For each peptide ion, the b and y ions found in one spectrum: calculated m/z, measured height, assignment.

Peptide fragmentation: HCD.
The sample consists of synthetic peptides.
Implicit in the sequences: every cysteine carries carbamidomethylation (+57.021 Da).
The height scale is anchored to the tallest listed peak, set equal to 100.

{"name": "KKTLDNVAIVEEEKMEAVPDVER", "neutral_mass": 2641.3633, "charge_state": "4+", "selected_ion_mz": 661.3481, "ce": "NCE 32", "masses": [129.102, 175.119, 257.197, 304.162, 308.158, 358.245, 400.237, 403.230, 435.756, 471.329, 492.298, 518.257, 541.832, 586.356, 587.300, 606.353, 615.308, 615.310, 651.822, 700.399, 714.378, 716.343, 735.396, 780.864, 785.415, 799.467, 830.398, 870.504, 886.940, 914.458, 922.459, 929.485, 965.004, 983.588, 1014.538, 1045.498, 1082.657, 1173.593, 1302.636], "heights": [33, 23, 2, 3, 44, 1, 8, 25, 10, 2, 5, 13, 2, 4, 5, 1, 100, 100, 6, 9, 8, 4, 1, 11, 12, 8, 16, 15, 10, 11, 8, 4, 11, 7, 2, 15, 2, 2, 1], "label": ["b2++", "y1", "b2", "y2", "y5++", "b3", "b7++", "y3", "b8++", "b4", "b9++", "y4", "b10++", "b5", "y10++", "b11++", "y16+++", "y5", "y11++", "b6", "y6", "y12++", "b13++", "y13++", "y7", "b7", "y14++", "b8", "y15++", "y8", "y16++", "b16++", "b17++", "b9", "b18++", "y9", "b10", "y10", "y11"]}

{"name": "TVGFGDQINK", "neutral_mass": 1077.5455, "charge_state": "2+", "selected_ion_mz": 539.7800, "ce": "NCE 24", "masses": [147.113, 201.123, 258.145, 261.156, 374.240, 405.213, 439.722, 489.256, 502.298, 617.325, 674.347, 821.415, 878.437], "heights": [6, 100, 15, 9, 2, 5, 3, 2, 2, 3, 16, 3, 38], "label": ["y1", "b2", "b3", "y2", "y3", "b4", "y8++", "y9++", "y4", "y5", "y6", "y7", "y8"]}

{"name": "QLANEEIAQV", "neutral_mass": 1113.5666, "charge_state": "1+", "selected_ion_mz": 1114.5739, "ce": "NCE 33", "masses": [242.150, 313.187, 427.230, 556.273, 685.315], "heights": [70, 100, 39, 30, 66], "label": ["b2", "b3", "b4", "b5", "b6"]}

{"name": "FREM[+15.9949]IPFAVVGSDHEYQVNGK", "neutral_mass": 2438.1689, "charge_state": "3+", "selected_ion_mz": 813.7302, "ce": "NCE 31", "masses": [147.113, 204.134, 304.177, 318.177, 347.173, 395.699, 417.246, 469.234, 487.738, 504.752, 545.304, 554.286, 580.255, 617.278, 666.813, 693.339, 708.367, 716.347, 837.410, 866.412, 873.926, 937.460, 947.943, 974.469, 1008.497, 1011.973, 1061.507, 1107.566, 1176.528, 1206.634, 1233.549, 1332.618, 1431.686, 1465.714], "heights": [43, 65, 9, 55, 8, 17, 20, 16, 29, 71, 13, 27, 14, 28, 26, 57, 33, 18, 32, 30, 13, 48, 20, 24, 100, 35, 13, 62, 16, 12, 70, 29, 17, 23], "label": ["y1", "y2", "b2", "y3", "b5++", "b6++", "y4", "b7++", "y8++", "b8++", "y5", "b9++", "b4", "y11++", "y12++", "b5", "y6", "y13++", "y7", "b15++", "y16++", "b7", "b16++", "y8", "b8", "b17++", "b18++", "b9", "y10", "b10", "y11", "y12", "y13", "b13"]}

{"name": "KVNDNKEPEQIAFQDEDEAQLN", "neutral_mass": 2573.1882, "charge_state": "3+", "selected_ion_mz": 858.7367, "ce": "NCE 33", "masses": [133.061, 228.171, 246.145, 342.214, 374.203, 414.714, 457.241, 527.762, 571.283, 591.791, 648.333, 683.852, 699.378, 757.386, 821.415, 828.421, 878.929, 943.450, 1000.963, 1054.516, 1065.485, 1101.003, 1165.033, 1182.575, 1295.659, 1366.696], "heights": [96, 13, 82, 13, 10, 5, 68, 7, 19, 44, 59, 100, 36, 62, 63, 71, 76, 35, 84, 16, 22, 14, 9, 18, 18, 19], "label": ["y1", "b2", "y2", "b3", "y3", "b7++", "b4", "b9++", "b5", "b10++", "b11++", "b12++", "b6", "b13++", "b14++", "b7", "b15++", "b16++", "b17++", "b9", "b18++", "b19++", "b20++", "b10", "b11", "b12"]}

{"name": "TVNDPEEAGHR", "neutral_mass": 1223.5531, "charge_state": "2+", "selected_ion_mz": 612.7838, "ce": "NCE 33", "masses": [175.119, 201.123, 369.199, 398.191, 569.279, 698.322, 795.374, 910.401, 1024.444], "heights": [7, 29, 8, 41, 12, 13, 100, 19, 48], "label": ["y1", "b2", "y3", "y7++", "y5", "y6", "y7", "y8", "y9"]}

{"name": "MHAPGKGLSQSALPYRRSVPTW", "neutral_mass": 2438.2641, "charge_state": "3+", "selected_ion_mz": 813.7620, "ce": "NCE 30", "masses": [269.107, 340.144, 403.198, 824.434, 880.976, 909.487, 1002.045, 1050.571, 1086.090, 1154.619], "heights": [54, 54, 2, 1, 1, 8, 4, 100, 45, 2], "label": ["b2", "b3", "y3", "y14++", "y15++", "y16++", "y18++", "y19++", "y20++", "y21++"]}

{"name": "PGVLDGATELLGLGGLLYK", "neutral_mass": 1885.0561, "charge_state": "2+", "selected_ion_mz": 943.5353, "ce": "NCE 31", "masses": [147.113, 155.081, 254.150, 310.176, 367.234, 423.260, 482.261, 593.366, 610.320, 650.387, 711.367, 763.471, 820.493, 840.410, 933.577, 953.494, 1046.661, 1066.578, 1123.599, 1175.703, 1276.751, 1347.788, 1404.810, 1519.837, 1632.921], "heights": [29, 54, 100, 31, 31, 20, 76, 22, 16, 31, 13, 23, 71, 13, 41, 12, 22, 14, 12, 25, 44, 12, 52, 40, 18], "label": ["y1", "b2", "b3", "y2", "b4", "y3", "b5", "y5", "b7", "y6", "b8", "y7", "y8", "b9", "y9", "b10", "y10", "b11", "b12", "y11", "y12", "y13", "y14", "y15", "y16"]}

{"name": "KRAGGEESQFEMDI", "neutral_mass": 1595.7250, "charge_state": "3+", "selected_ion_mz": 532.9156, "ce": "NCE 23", "masses": [132.102, 247.129, 378.169, 472.233, 545.767, 610.289, 675.809, 728.369, 733.322, 943.459], "heights": [27, 31, 7, 9, 19, 62, 43, 1, 100, 2], "label": ["y1", "y2", "y3", "b9++", "b10++", "b11++", "b12++", "b7", "b13++", "b9"]}

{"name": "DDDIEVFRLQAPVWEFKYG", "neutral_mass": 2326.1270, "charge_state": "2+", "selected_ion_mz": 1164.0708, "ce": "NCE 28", "masses": [239.103, 346.088, 367.198, 459.172, 514.266, 588.215, 643.309, 651.820, 687.283, 700.346, 749.880, 820.933, 829.388, 842.920, 870.467, 907.441, 934.988, 980.976, 990.453, 991.530, 1025.509, 1045.023, 1049.044, 1096.546, 1103.537, 1106.557, 1126.555, 1231.595, 1302.632, 1498.754], "heights": [3, 9, 30, 6, 28, 7, 11, 2, 5, 3, 5, 3, 17, 12, 10, 21, 6, 10, 10, 32, 27, 9, 26, 11, 8, 19, 100, 23, 39, 6], "label": ["y2", "b3", "y3", "b4", "y4", "b5", "y5", "b11++", "b6", "b12++", "b13++", "y13++", "y6", "b14++", "y14++", "b15++", "y15++", "b16++", "b8", "y16++", "y8", "b17++", "y17++", "y9", "b9", "y18++", "b18++", "b10", "b11", "b13"]}

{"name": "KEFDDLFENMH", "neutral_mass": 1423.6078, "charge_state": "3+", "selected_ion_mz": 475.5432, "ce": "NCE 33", "masses": [156.077, 258.145, 287.117, 318.137, 339.139, 401.160, 405.213, 520.240, 530.203, 635.267, 635.276, 677.271, 748.351, 895.420], "heights": [100, 5, 14, 1, 6, 14, 7, 9, 22, 36, 36, 15, 14, 1], "label": ["y1", "b2", "y2", "b5++", "y5++", "y3", "b3", "b4", "y4", "b5", "b10++", "y5", "b6", "b7"]}

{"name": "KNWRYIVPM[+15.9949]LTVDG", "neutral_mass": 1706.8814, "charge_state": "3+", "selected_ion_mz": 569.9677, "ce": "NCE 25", "masses": [191.066, 290.135, 391.182, 431.240, 480.774, 504.266, 529.301, 602.818, 659.360, 709.884, 748.355, 759.419, 816.932, 861.473, 960.541], "heights": [100, 18, 3, 4, 20, 4, 5, 55, 53, 94, 6, 57, 14, 4, 20], "label": ["y2", "y3", "y4", "b6++", "b7++", "y5", "b8++", "b9++", "b10++", "b11++", "y7", "b12++", "b13++", "b6", "b7"]}

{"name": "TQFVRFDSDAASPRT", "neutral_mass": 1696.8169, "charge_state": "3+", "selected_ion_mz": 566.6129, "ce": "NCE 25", "masses": [120.066, 187.113, 230.114, 230.629, 266.148, 276.167, 301.666, 316.679, 359.180, 373.219, 377.182, 390.214, 402.696, 447.727, 460.251, 476.250, 491.243, 531.289, 533.744, 548.757, 584.275, 602.326, 611.794, 619.794, 632.352, 661.328, 663.310, 717.353, 734.863, 779.420, 789.887, 798.892, 804.385, 894.447, 919.412, 981.479, 1066.480, 1096.506, 1167.543, 1238.580], "heights": [1, 1, 40, 1, 1, 1, 1, 1, 1, 7, 5, 1, 1, 2, 14, 1, 1, 17, 1, 9, 6, 8, 6, 2, 1, 15, 1, 3, 100, 1, 1, 3, 3, 1, 1, 1, 1, 2, 1, 1], "label": ["y1", "y3++", "b2", "y4++", "y5++", "y2", "y6++", "b5++", "y7++", "y3", "b3", "b6++", "y8++", "b7++", "y4", "b4", "b8++", "y5", "y10++", "b9++", "b10++", "y6", "y11++", "b11++", "b5", "y12++", "b12++", "y7", "y13++", "b6", "b14++", "y14++", "y8", "b7", "y9", "b8", "y10", "b9", "b10", "b11"]}